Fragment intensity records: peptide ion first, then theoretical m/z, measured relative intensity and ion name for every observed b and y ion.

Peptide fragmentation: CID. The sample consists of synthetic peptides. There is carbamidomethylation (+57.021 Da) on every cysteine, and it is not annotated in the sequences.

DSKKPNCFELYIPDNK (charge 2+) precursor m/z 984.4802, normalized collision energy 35
331.161(1) = b3
376.183(2) = y3
459.256(6) = b4
473.235(60) = y4
489.229(1) = b8^2
496.258(1) = y8^2
553.750(1) = b9^2
556.309(1) = b5
586.320(11) = y5
610.292(1) = b10^2
670.352(1) = b6
691.824(2) = b11^2
706.829(1) = y11^2
748.366(4) = b12^2
749.383(9) = y6
755.356(2) = y12^2
796.893(3) = b13^2
819.403(24) = y13^2
830.383(4) = b7
854.406(7) = b14^2
862.467(12) = y7
883.451(9) = y14^2
911.427(14) = b15^2
926.967(81) = y15^2
977.451(1) = b8
991.509(1) = y8
1106.494(7) = b9
1138.578(4) = y9
1219.578(10) = b10
1298.609(3) = y10
1382.641(19) = b11
1412.651(3) = y11
1495.725(100) = b12
1509.704(63) = y12
1592.778(3) = b13
1637.799(3) = y13
1707.805(19) = b14
1765.894(1) = y14
1821.848(3) = b15

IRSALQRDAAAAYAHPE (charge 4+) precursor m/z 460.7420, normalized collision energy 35
148.060(1) = y1
179.116(1) = b3^2
191.590(1) = y3^2
227.108(1) = y4^2
245.113(8) = y2
270.192(1) = b2
271.176(1) = b5^2
275.840(1) = b7^3
308.640(36) = y5^2
314.182(1) = b8^3
337.861(2) = b9^3
344.158(22) = y6^2
357.224(1) = b3
361.540(4) = b10^3
379.677(11) = y7^2
382.172(4) = y3
385.219(21) = b11^3
391.188(1) = y11^3
408.898(37) = b12^3
415.196(2) = y8^2
428.262(3) = b4
453.209(35) = y4
470.770(1) = b8^2
471.569(1) = y13^3
486.932(4) = b14^3
495.248(1) = y14^3
506.288(8) = b9^2
508.228(1) = y10^2
532.618(7) = b15^3
541.346(1) = b5
564.969(8) = b16^3
576.292(7) = y16^3
577.325(100) = b11^2
586.278(1) = y11^2
612.844(86) = b12^2
616.273(55) = y5
650.307(2) = y12^2
669.404(1) = b6
687.310(14) = y6
694.376(5) = b13^2
742.368(1) = y14^2
758.347(2) = y7
785.884(1) = y15^2
798.424(1) = b15^2
829.384(1) = y8
1015.448(1) = y10

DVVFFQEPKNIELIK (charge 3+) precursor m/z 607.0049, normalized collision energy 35
187.144(8) = y3^2
215.103(9) = b2
251.665(1) = y4^2
260.197(1) = y2
314.171(6) = b3
365.229(1) = y6^2
373.281(1) = y3
461.239(2) = b4
477.803(1) = y8^2
502.324(1) = y4
542.324(1) = y9^2
679.888(15) = y11^2
729.451(1) = y6
736.366(1) = b6
753.422(56) = y12^2
780.409(1) = b13^2
802.956(100) = y13^2
836.951(1) = b14^2
857.545(1) = y7
865.409(1) = b7
954.598(1) = y8
962.462(1) = b8
1083.641(1) = y9
1204.600(1) = b10

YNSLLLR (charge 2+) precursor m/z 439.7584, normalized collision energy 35
175.119(6) = y1
257.689(1) = y4^2
278.114(57) = b2
288.203(14) = y2
301.205(1) = y5^2
358.227(1) = y6^2
365.146(8) = b3
401.287(35) = y3
478.230(4) = b4
514.371(16) = y4
591.314(4) = b5
601.403(100) = y5
704.398(3) = b6
715.446(8) = y6

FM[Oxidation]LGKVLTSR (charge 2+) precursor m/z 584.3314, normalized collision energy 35
175.119(2) = y1
262.151(4) = y2
288.179(1) = y5^2
295.111(22) = b2
297.159(1) = b5^2
352.227(1) = y6^2
363.199(14) = y3
380.737(3) = y7^2
403.236(1) = b7^2
408.195(11) = b3
437.279(20) = y8^2
465.217(5) = b4
476.283(27) = y4
497.276(2) = b9^2
510.797(24) = y9^2
575.351(100) = y5
593.312(2) = b5
692.380(9) = b6
703.446(14) = y6
760.468(53) = y7
805.464(9) = b7
873.552(70) = y8
906.512(2) = b8
993.544(3) = b9
1020.587(1) = y9

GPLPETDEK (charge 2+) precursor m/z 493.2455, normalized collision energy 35
147.113(1) = y1
155.081(8) = b2
268.166(21) = b3
276.155(8) = y2
359.666(3) = y6^2
365.218(1) = b4
391.182(1) = y3
416.208(11) = y7^2
595.309(1) = b6
621.273(1) = y5
710.336(12) = b7
718.325(100) = y6
831.409(7) = y7
839.378(1) = b8
928.462(1) = y8

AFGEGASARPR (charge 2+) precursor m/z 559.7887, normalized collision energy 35
175.119(8) = y1
219.113(11) = b2
272.172(27) = y2
276.134(11) = b3
293.675(3) = y5^2
329.193(3) = y6^2
357.704(100) = y7^2
405.177(4) = b4
422.225(8) = y8^2
424.206(2) = b9^2
428.273(5) = y3
450.736(41) = y9^2
462.198(3) = b5
499.310(16) = y4
524.270(28) = y10^2
533.235(10) = b6
586.342(15) = y5
620.267(1) = b7
657.379(6) = y6
691.305(1) = b8
714.401(23) = y7
843.443(6) = y8
847.406(35) = b9
900.465(13) = y9
944.458(8) = b10
1047.533(1) = y10

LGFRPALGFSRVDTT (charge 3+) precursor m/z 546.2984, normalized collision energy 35
171.113(1) = b2
221.113(4) = y2
237.645(1) = b4^2
286.171(1) = b5^2
296.158(1) = y5^2
318.181(4) = b3
321.690(3) = b6^2
336.140(2) = y3
339.674(1) = y6^2
378.232(14) = b7^2
413.209(9) = y7^2
435.209(2) = y4
441.719(9) = y8^2
474.282(3) = b4
498.261(3) = y9^2
523.793(5) = b10^2
533.780(1) = y10^2
571.335(1) = b5
582.306(1) = y11^2
591.310(4) = y5
601.843(12) = b11^2
642.372(7) = b6
651.378(19) = b12^2
660.357(9) = y12^2
678.342(17) = y6
708.891(62) = b13^2
733.891(9) = y13^2
755.456(15) = b7
759.415(100) = b14^2
762.402(15) = y14^2
812.478(12) = b8
825.410(7) = y7
882.432(9) = y8
959.546(1) = b9
995.516(1) = y9
1046.578(1) = b10
1066.553(1) = y10
1163.605(1) = y11

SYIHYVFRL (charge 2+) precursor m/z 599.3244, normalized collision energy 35
251.103(20) = b2
251.126(20) = b4^2
288.203(4) = y2
349.205(1) = y5^2
364.187(3) = b3
382.192(1) = b6^2
417.735(98) = y6^2
435.271(18) = y3
474.277(39) = y7^2
501.246(24) = b4
533.777(100) = b8^2
534.340(100) = y4
555.808(6) = y8^2
664.309(16) = b5
697.403(99) = y5
763.377(9) = b6
834.462(60) = y6
910.446(3) = b7
947.546(10) = y7
1066.547(1) = b8
1110.609(1) = y8

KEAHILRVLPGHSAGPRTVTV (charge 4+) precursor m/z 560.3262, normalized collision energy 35
165.095(1) = b3^2
219.134(13) = y2
231.475(1) = b6^3
258.145(2) = b2
288.179(1) = y5^2
290.166(1) = b5^2
316.531(2) = b8^3
318.202(2) = y3
329.182(2) = b3
336.706(1) = y6^2
342.189(1) = y10^3
354.226(1) = b9^3
361.196(2) = y11^3
365.216(2) = y7^2
386.577(2) = b10^3
393.547(1) = y12^3
405.584(2) = b11^3
419.250(2) = y4
424.759(7) = b7^2
431.242(3) = y13^3
444.251(9) = y9^2
464.265(2) = y14^3
466.241(6) = b4
512.780(10) = y10^2
516.299(15) = y15^3
541.291(12) = y11^2
553.993(1) = y16^3
555.318(1) = b16^3
575.351(1) = y5
579.325(5) = b5
579.361(5) = b10^2
589.817(11) = y12^2
591.688(7) = y17^3
607.352(3) = b17^3
607.872(38) = b11^2
637.374(14) = y18^3
641.034(8) = b18^3
646.359(6) = y13^2
672.404(32) = y6
676.401(23) = b12^2
692.409(40) = b6
707.740(100) = b20^3
719.917(4) = b13^2
729.425(56) = y7
755.436(5) = b14^2
783.947(6) = b15^2
800.462(43) = y8
830.486(4) = y16^2
832.473(1) = b16^2
848.510(1) = b7
887.028(3) = y17^2
887.495(51) = y9
910.524(1) = b17^2
947.578(3) = b8
955.558(1) = y18^2
1024.553(1) = y10
1055.598(1) = y20^2
1060.663(2) = b9
1081.575(1) = y11
1157.715(1) = b10
1178.628(2) = y12
1214.737(1) = b11
1291.712(1) = y13
1390.780(1) = y14